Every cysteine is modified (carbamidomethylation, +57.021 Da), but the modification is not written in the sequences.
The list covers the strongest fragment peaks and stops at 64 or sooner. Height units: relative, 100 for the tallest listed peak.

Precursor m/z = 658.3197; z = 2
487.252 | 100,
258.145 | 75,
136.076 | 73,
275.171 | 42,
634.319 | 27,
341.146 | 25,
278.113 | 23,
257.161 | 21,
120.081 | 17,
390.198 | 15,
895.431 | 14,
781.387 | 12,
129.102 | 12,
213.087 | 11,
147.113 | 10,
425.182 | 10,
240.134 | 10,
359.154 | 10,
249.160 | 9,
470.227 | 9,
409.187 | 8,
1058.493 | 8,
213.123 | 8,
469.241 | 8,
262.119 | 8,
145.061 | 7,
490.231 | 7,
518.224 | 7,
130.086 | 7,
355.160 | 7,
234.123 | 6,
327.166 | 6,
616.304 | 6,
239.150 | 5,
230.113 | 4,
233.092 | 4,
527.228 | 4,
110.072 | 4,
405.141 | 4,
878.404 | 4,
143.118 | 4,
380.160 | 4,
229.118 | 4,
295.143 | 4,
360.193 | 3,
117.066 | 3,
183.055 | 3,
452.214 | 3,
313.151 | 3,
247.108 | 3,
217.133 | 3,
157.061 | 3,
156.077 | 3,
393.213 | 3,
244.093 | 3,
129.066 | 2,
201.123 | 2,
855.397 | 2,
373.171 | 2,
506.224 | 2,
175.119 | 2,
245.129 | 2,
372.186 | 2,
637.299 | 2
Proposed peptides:
1. SGLYNFFPDQK 99%
Mods: none
Calculated mass: 1314.6245 Da
Backbone bonds with an ion: 9 of 10
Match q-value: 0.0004
Protein match: Large ribosomal subunit protein uL15m (LOC118273266, A0A2H1VD17)
Species: Spodoptera frugiperda
Residues whose order the peaks leave open: S1-G2
Peak annotations:
  117.066 a2
  120.081 Imm-F
  129.102 y1-H2O
  130.086 y1-NH3
  136.076 Imm-Y
  145.061 b2
  147.113 y1
  213.087 PD internal
  217.133 FP-CO internal
  234.123 NF-CO internal
  240.134 b3-H2O
  244.093 DQ internal
  245.129 FP internal
  257.161 y2-H2O
  258.145 b3
  262.119 NF internal
  275.171 y2
  278.113 YN internal
  295.143 FF internal
  341.146 PDQ internal
  372.186 y3-H2O
  373.171 y3-NH3
  390.198 y3
  409.187 NFF internal
  425.182 YNF internal
  469.241 y4-H2O
  470.227 y4-NH3
  487.252 y4
  518.224 b5-NH3
  616.304 y5-H2O
  634.319 y5
  781.387 y6
  878.404 y7-NH3
  895.431 y7
  1058.493 y8

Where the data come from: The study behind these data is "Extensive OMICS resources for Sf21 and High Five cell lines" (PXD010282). Organisms in this study: Spodoptera frugiperda and Trichoplusia ni. Proteolysis was carried out with trypsin. Fragment peaks have been charge-reduced to 1+ wherever their charge could be determined.